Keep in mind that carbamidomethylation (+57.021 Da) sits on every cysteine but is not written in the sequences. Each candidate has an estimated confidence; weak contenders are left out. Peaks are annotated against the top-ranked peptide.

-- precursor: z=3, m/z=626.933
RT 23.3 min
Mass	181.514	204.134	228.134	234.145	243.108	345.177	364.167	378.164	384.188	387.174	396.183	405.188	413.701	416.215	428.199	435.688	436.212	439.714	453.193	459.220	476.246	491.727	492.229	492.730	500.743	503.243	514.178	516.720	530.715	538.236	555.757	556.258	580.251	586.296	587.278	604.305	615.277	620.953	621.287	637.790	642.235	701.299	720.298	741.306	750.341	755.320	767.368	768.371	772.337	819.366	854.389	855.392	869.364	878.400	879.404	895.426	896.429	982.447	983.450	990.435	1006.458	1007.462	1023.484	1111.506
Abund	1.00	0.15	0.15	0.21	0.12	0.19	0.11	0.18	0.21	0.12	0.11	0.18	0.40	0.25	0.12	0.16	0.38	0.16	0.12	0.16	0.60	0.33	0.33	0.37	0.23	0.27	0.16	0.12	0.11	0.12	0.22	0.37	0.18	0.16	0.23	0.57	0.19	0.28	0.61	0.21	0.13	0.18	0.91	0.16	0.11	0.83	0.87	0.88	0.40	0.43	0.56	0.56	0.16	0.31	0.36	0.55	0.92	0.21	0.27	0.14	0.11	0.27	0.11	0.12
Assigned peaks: y2 = 204.134, y4 = 416.215, y5 = 503.243, y7 = 720.298, y8 = 819.366, b6 = 538.236, b7 = 701.299, b8 = 772.337, b10++ = 530.715, b11++ = 580.251
Best match: GHNTAGYACQVGCSPDGK
Posterior probability: 90%
Other candidates: nothing close
Calculated monoisotopic mass: 1877.7785 Da | Explained intensity: 15% | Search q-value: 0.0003 | Protein match: Pre-mRNA-processing factor 17 (CHLRE_04g226450v5, A0A2K3DUN6) | Location: 500-517 | Observed mass: 1877.777 Da

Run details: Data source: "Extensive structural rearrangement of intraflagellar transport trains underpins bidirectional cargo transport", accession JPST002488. Material from Chlamydomonas reinhardtii was analysed. The sample: strain: CC-4422 (dhc1b-3, mt+); genotype: dhc1b-3 temperature-sensitive dynein-2 heavy chain mutant; material: cilia; treatment: 34 °C for 10 hours, in situ DSSO cross-linking; medium: Tris-acetate-phosphate (TAP); extract: DSSO cross-linked peptides, size exclusion chromatography fraction; fraction: SEC B12. Digestion enzyme: trypsin. Measured on Orbitrap Eclipse.